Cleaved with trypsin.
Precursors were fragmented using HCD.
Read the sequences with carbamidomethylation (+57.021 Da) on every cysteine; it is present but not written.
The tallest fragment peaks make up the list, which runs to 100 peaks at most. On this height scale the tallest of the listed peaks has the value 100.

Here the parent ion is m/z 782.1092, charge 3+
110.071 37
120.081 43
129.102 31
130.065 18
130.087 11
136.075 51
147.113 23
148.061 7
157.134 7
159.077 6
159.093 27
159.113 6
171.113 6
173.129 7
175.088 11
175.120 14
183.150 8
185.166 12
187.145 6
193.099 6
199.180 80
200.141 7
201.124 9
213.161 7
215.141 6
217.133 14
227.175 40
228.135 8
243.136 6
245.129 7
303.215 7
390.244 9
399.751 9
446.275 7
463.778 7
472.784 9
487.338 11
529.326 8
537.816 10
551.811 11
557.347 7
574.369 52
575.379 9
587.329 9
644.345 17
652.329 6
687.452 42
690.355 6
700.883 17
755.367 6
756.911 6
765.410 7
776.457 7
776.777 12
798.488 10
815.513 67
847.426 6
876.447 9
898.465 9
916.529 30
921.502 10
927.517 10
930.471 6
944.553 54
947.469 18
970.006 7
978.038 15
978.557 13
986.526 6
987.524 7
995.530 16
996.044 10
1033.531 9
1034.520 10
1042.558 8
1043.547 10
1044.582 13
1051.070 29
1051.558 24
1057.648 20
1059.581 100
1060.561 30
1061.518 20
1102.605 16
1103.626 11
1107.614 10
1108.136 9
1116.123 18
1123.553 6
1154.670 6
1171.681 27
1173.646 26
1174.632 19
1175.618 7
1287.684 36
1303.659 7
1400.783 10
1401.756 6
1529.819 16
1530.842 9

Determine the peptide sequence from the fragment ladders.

The precursor has m/z 782.1092 and charge 3+, which gives a neutral mass of 2343.306 Da.

y ladder, read from the C-terminal end, beginning with water plus a proton (19.018):
y1 147.113: +128.095 = K
y2 303.215: +156.102 = R
y4 487.338: +184.123 = a gap that fits A + L/I (order open)
y5 574.369: +87.031 = S
y6 687.452: +113.083 = L/I
y7 815.513: +128.061 = Q
y8 944.553: +129.040 = E
y9 1057.648: +113.095 = L/I
y10 1171.681: +114.033 = N
What is left from the last y ion to MH+: 1172.63 = a gap (residues unknown)

Beginning at a proton (1.007), read the b ions from the N-terminus:
b2 227.175: +226.168 = maybe L/I + L/I
b3 390.244: +163.069 = Y
b(n) 916.529: +526.285 = a gap (residues unknown)
b(n) 1102.605: +186.076 = W
b(n) 1173.646: +71.041 = A
b(n) 1287.684: +114.038 = N
b(n) 1400.783: +113.099 = L/I
b(n) 1529.819: +129.036 = E

So far the sequence reads <gap 226.168>Y<gap 526.285>WANLEQLS<gap 184.123>RK, with masses in place of the unread parts. L stands for leucine or isoleucine, which have the same mass.

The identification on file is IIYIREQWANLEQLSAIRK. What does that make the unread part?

II weighs 226.168, for the gap of 226.168.
IREQ weighs 526.286, for the gap of 526.285.
AI weighs 184.121, for the gap of 184.123.
Total: 2343.306 Da calculated, 2343.306 Da from the precursor.

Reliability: 99%
Peak assignments:
- y1+, 147.113
- y2+, 303.215
- y4+, 487.338
- y5+, 574.369
- y6+, 687.452
- y7+, 815.513
- y8+, 944.553
- y8++, 472.784
- y9+, 1057.648
- y9++, 529.326
- y10+, 1171.681
- y15++, 921.502
- y16++, 978.038
- y17++, 1059.581
- y18++, 1116.123
- b2+, 227.175
- b3+, 390.244
- b7+, 916.529
- b8+, 1102.605
- b8++, 551.811
- b9+, 1173.646
- b9++, 587.329
- b10+, 1287.684
- b10++, 644.345
- b11+, 1400.783
- b11++, 700.883
- b12+, 1529.819
- b12++, 765.410
- y1-H2O+, 129.102
- y1-NH3+, 130.087
- y3-NH3++, 200.141
- y5-NH3+, 557.347
- y7-NH3+, 798.488
- y7-NH3++, 399.751
- y8-NH3+, 927.517
- y8-H2O++, 463.778
- y10-NH3+, 1154.670
- y17-NH3++, 1051.070
- y18-NH3++, 1107.614
- b12-NH3++, 756.911
- a2+, 199.180
- internal-SA, 159.077
- internal-LS-CO, 173.129
- internal-LS, 201.124
- internal-LE-CO, 215.141
- internal-NL, 228.135
- internal-LE, 243.136
- imm Y, 136.075
- imm W, 159.093